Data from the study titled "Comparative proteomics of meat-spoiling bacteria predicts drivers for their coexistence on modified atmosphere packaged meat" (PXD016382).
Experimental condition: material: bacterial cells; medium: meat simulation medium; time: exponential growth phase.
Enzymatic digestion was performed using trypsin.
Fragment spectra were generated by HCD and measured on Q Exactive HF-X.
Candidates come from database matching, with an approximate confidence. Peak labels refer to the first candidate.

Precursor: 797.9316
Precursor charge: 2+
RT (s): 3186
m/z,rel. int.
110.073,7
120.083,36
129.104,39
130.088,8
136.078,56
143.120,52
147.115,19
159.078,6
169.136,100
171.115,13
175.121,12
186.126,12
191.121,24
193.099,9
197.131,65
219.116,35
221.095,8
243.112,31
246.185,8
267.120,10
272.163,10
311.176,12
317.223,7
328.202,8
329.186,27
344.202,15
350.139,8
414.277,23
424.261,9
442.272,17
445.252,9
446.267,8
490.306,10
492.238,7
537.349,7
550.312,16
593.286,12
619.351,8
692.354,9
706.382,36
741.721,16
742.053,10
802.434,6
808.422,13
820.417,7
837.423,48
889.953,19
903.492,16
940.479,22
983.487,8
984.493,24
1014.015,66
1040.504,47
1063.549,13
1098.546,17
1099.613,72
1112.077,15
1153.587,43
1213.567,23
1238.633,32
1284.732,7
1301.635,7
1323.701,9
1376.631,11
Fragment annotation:
  147.115 y1 +K
  492.238 y4 +DTE
  593.286 y5 +T
  692.354 y6 +V
  820.417 y7 +Q
  983.487 y8 +Y
  1040.504 y9 +G
  1153.587 y10 +L
  1323.701 y12 +GI
  159.078 b2 +TG
  272.163 b3 +L
  329.186 b4 +G
  442.272 b5 +I
  129.104 y1-H2O
  130.088 y1-NH3
  311.176 b4-H2O
  424.261 b5-H2O
  537.349 b6-H2O
  414.277 a5
  136.078 imm(Y)
Sequence: TGLGILGYQVTDTEK (99%)
Molecular formula: C70H115N17O25
Theoretical neutral mass: 1593.8250 Da
Precursor error: +14.8 ppm
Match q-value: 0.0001
Protein match: Acyl-CoA synthetase FdrA (fdrA, A0AAW9K6I9)
Species: Carnobacterium maltaromaticum